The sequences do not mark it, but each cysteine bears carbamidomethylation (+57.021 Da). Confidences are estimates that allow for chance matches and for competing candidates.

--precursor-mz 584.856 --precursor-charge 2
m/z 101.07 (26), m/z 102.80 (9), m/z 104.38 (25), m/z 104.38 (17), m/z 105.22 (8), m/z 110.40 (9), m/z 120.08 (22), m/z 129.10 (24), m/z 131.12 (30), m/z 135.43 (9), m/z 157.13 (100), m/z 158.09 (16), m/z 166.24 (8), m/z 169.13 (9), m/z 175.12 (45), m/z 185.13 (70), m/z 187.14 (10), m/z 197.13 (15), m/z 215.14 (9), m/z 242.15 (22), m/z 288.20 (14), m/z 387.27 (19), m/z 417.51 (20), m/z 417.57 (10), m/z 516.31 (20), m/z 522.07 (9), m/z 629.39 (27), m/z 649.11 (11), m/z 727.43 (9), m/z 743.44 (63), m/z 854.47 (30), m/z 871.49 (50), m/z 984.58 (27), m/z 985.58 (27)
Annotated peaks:
101.07 → Q immonium
157.13 → a2
158.09 → y1-NH3
175.12 → y1
185.13 → b2
242.15 → internal-LQ
288.20 → y2
387.27 → y3
516.31 → y4
629.39 → y5
743.44 → y6
854.47 → y7-NH3
871.49 → y7
984.58 → y8
985.58 → y8 isotope
Sequence: ALLQNLEVIR
Probability: 99%
Next best: none in contention
Mods: none
Formula: C52H93N15O15
Calculated mass: 1167.6976 Da
Explained intensity: 68%
Backbone bonds with an ion: 8 of 9
Protein's organism: Bordetella bronchiseptica
Precursor neutral mass: 1167.697 Da
Residues whose order the peaks leave open: A1-L2

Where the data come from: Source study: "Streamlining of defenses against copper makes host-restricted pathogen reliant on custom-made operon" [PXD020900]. Sample: Bordetella bronchiseptica. Recorded for this sample: material: cells; medium: Stainer-Scholte medium. Enzyme: trypsin. Recorded on Q Exactive.